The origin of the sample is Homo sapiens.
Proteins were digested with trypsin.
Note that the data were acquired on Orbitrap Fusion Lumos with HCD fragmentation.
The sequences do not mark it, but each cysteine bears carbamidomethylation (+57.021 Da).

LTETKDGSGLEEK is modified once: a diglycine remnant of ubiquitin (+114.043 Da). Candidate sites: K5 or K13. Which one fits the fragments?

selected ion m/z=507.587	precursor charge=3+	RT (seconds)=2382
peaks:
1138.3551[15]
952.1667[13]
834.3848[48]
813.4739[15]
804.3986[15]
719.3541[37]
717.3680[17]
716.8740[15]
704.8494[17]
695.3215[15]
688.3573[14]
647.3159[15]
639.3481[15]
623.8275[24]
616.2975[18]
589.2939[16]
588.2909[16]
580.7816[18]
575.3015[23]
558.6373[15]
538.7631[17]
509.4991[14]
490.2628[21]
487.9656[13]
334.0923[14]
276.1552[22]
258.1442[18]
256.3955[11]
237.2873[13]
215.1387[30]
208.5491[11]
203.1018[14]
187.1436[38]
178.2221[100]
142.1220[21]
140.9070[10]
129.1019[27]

It sits on K5: LTETK[GG]DGSGLEEK. The fragment evidence, y5 at 575.3015, y7 at 719.3541 and y8 at 834.3848, agrees with K5 but not with K13.

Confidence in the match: confident, 99%
Peak identities:
ion	m/z
y2	276.16
y3++	203.10
y5	575.30
y7	719.35
y8	834.38
y9++	538.76
y10++	589.29
b2	215.14
y1-H2O	129.10
y2-H2O	258.14
y10-NH3++	580.78
y12-H2O++	695.32
a2	187.14